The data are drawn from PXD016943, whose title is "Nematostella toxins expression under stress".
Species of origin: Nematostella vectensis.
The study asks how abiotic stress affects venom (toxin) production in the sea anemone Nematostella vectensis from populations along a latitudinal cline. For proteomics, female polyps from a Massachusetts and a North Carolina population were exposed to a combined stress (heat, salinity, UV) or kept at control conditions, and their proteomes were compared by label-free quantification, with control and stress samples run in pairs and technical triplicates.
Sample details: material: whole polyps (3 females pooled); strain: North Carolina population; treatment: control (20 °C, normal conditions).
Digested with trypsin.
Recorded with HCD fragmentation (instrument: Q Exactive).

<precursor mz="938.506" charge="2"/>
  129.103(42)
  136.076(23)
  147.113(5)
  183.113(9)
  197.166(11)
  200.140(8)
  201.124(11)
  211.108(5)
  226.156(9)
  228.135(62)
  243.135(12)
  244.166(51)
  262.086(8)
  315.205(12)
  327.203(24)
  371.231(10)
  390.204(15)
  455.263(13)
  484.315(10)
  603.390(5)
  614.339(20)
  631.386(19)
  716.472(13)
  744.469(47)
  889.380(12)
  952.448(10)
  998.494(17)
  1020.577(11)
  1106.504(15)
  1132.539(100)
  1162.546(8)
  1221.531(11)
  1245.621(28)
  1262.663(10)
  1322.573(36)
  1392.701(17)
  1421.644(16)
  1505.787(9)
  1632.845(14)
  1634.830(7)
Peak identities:
y1+: 147.113
y2+: 244.166
y3+: 315.205
y6+: 614.339
y10+: 1132.539
y11+: 1245.621
y12+: 1392.701
y13+: 1505.787
y14+: 1634.830
b3+: 371.231
b4+: 484.315
b5+: 631.386
b6+: 744.469
b10+: 1262.663
b14+: 1632.845
y1-H2O+: 129.103
y2-H2O+: 226.156
a5+: 603.390
a6+: 716.472
int. LE: 243.135
int. ELF: 390.204
imm(Y): 136.076
Top hit: KLELFLPEEYPMAAPK
Chance of being right: 0.99
Modifications: none
Chemical formula: C89H138N18O24S
Calculated mass: 1874.9852 Da
Cleavages seen: 9 of 15
Protein: UBC core domain-containing protein (NEMVEDRAFT_v1g137658, A7S6Q0)
Location: 55-70
Species: Nematostella vectensis
Termini: one end was not made by the enzyme
Residues whose order the peaks leave open: K1-L2, P7-Y10, P11-A13